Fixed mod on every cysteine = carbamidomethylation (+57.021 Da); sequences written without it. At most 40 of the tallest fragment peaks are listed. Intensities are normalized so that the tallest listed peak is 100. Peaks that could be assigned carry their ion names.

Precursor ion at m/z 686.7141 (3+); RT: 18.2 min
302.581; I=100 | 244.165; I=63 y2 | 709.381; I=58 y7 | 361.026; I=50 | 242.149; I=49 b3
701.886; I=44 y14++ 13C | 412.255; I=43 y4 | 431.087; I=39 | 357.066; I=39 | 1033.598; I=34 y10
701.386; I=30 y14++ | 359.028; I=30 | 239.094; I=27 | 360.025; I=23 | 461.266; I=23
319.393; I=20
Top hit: AGLAESKPAAEPVKPAEPAPK (90%)
Modifications: none | Elemental formula: C92H152N24O29 | Theoretical neutral mass: 2057.1157 Da | Precursor error: +2.3 ppm | Share of listed intensity explained: 48% | Bond coverage: 6 of 20 | Protein match: Histidine biosynthesis trifunctional protein (ASPBRDRAFT_27361, A0A1L9URY9) | Location: 399-419 | Taxon: Aspergillus brasiliensis | Neutral mass: 2057.120 Da | Residues whose order the peaks leave open: A1-L3, A4-K7, P8-E11, P12-K14, P15-E17, P18-A19, P20-K21

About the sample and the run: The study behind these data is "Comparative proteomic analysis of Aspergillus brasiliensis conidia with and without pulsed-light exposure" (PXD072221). Taxonomy: Aspergillus brasiliensis CBS 101740. Conditions of this sample: strain: CBS 101740; material: conidia; treatment: untreated control; dose: 0 J/cm2. The protease here was trypsin. Spectra were acquired on Q Exactive HF.